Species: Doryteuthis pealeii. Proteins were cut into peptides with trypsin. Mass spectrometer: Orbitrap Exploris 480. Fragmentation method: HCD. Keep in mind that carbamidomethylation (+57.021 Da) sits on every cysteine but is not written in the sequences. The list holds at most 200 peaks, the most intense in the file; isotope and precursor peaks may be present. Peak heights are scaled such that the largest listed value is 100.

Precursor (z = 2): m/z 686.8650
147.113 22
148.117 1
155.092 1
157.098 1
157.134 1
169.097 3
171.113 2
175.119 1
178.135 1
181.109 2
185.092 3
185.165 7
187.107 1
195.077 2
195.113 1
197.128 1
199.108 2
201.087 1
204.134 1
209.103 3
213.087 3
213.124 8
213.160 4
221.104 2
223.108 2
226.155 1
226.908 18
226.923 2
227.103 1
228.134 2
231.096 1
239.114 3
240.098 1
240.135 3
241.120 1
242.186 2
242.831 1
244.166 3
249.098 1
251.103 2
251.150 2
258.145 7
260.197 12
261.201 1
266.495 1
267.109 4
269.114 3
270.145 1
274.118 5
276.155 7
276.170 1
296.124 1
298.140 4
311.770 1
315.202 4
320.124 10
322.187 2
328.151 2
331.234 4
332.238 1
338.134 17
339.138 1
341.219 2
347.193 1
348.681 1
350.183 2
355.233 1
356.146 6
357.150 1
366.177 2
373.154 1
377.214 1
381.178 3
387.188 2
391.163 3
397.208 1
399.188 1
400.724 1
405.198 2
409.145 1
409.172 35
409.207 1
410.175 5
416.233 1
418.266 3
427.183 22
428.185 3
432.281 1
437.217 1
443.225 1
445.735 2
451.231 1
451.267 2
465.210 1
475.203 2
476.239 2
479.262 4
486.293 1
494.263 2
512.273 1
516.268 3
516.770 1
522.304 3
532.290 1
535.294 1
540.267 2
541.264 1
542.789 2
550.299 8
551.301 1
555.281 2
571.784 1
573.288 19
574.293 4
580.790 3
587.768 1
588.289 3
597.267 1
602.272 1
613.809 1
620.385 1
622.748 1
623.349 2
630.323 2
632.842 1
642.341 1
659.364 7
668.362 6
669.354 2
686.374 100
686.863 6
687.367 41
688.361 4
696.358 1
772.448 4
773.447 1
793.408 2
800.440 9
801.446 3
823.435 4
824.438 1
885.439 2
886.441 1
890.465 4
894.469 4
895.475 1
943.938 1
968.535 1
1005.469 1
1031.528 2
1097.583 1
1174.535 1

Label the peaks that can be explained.
147.113 → y1 +K
276.155 → y2 +E
405.198 → y3 +E
476.239 → y4 +A
573.288 → y5 +P
823.435 → y7 +HI
894.469 → y8 +A
1031.528 → y9 +H
516.268 → y9²⁺
580.790 → y10²⁺ +Q[Deamidated]
630.323 → y11²⁺ +V
213.160 → b2 +LV
479.262 → b4 +Q[Deamidated]H
550.299 → b5 +A
800.440 → b7 +HI
400.724 → b7²⁺
968.535 → b9 +PA
1097.583 → b10 +E
613.809 → b11²⁺ +E
258.145 → y2-H2O
387.188 → y3-H2O
555.281 → y5-H2O
668.362 → y6-H2O
571.784 → y10-H2O²⁺
532.290 → b5-H2O
669.354 → b6-H2O
185.165 → a2
451.267 → a4
522.304 → a5
772.448 → a7
686.863 → precursor²⁺
298.140 → PAE internal
322.187 → AHI internal
366.177 → VQ[Deamidated]H internal
427.183 → PAEE internal
437.217 → VQ[Deamidated]HA internal
475.203 → Q[Deamidated]HAH internal
148.117 → y1 M+1
428.185 → PAEE internal M+1
516.770 → y9²⁺ M+1
551.301 → b5 M+1
574.293 → y5 M+1
773.447 → a7 M+1
801.446 → b7 M+1
824.438 → y7 M+1
895.475 → y8 M+1

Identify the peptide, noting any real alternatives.
LVQ[Deamidated]HAHIPAEEK
Assignment confidence: confident, 99%

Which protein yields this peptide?
Sec1-like protein (O62547), residues 424 to 435.